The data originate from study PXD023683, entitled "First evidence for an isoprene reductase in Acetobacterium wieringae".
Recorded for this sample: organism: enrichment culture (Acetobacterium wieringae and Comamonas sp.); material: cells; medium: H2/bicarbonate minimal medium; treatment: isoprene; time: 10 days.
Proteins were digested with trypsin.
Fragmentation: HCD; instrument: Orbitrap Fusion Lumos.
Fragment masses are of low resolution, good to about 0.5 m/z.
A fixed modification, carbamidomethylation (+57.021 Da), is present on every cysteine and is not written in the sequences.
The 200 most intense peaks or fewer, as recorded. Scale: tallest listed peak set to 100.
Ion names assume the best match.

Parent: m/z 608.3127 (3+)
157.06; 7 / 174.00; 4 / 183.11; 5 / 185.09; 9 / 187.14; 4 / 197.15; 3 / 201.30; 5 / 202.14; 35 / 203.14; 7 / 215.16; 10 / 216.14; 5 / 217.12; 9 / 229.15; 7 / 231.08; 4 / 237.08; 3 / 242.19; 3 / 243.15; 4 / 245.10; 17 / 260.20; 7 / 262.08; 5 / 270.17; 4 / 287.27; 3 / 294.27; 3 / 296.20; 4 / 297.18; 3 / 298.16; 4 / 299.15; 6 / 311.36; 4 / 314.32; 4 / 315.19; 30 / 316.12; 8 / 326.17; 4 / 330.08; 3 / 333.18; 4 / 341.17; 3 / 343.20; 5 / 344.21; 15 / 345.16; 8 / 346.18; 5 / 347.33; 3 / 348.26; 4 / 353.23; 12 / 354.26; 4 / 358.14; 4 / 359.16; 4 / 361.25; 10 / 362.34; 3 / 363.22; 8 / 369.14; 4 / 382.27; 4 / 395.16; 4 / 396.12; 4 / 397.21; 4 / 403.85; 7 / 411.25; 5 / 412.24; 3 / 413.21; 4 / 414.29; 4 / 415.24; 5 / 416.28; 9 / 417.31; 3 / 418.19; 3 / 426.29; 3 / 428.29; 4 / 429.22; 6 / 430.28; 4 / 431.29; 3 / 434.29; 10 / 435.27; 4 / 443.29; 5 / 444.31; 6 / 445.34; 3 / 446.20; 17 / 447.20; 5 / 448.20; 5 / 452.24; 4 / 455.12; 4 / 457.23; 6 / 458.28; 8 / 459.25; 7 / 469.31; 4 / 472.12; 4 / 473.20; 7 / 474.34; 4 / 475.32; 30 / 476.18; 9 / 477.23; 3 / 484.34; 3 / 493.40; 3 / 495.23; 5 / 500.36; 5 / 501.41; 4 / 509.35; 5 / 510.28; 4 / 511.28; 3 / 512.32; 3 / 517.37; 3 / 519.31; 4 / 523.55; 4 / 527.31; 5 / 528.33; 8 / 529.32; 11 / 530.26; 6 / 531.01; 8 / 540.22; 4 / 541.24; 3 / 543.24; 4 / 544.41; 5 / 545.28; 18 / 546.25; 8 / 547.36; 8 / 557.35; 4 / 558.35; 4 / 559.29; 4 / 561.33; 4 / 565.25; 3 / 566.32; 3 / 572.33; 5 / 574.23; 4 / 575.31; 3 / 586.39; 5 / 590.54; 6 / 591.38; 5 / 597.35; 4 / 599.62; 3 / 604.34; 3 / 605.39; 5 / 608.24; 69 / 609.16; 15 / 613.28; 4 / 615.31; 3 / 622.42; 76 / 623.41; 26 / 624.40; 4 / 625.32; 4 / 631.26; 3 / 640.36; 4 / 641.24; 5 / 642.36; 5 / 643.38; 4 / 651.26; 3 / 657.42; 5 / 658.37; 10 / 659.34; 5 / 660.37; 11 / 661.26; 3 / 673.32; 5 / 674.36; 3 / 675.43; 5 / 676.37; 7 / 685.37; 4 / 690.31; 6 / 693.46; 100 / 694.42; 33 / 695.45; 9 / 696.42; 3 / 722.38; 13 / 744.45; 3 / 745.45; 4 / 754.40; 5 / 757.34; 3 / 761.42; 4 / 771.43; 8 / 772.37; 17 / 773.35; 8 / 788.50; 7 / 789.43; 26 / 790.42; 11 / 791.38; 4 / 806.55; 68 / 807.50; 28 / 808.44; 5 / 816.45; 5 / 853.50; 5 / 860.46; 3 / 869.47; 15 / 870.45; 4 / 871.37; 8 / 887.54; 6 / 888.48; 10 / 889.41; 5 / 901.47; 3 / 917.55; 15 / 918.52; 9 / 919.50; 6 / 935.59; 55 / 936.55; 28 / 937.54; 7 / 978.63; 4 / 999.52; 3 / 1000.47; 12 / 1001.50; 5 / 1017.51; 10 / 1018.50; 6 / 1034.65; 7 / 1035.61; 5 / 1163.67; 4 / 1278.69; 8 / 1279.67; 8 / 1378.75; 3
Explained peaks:
mz,ion
185.09,b2-NH3
202.14,b2
287.27,a3
315.19,b3
344.21,y3-NH3
361.25,y3
362.34,y3 M+1
446.20,b4
447.20,b4 M+1
458.28,y4-NH3
475.32,y4
476.18,y4 M+1
528.33,b5-NH3
545.28,b5
546.25,b5 M+1
622.42,y5
623.41,y5 M+1
660.37,b6
661.26,b6 M+1
693.46,y6
694.42,y6 M+1
771.43,b7-H2O
772.37,b7-NH3
773.35,b7-NH3 M+1
789.43,b7
790.42,b7 M+1
806.55,y7
807.50,y7 M+1
888.48,b8
889.41,b8 M+1
917.55,y8-H2O
918.52,y8-H2O M+1
935.59,y8
936.55,y8 M+1
1000.47,b9-NH3
1001.50,b9-NH3 M+1
1017.51,b9
1018.50,b9 M+1
1034.65,y9
1035.61,y9 M+1
1163.67,y10
1278.69,y11
1279.67,y11 M+1
Leading candidate: SNLMVDEVELAFNTIK (confidence 99%)
Mods: none
Calculated mass: 1821.9183 Da
Share of listed intensity explained: 49%
Cleavages seen: 12 of 15
Order not shown by the fragments: S1-N2, T14-K16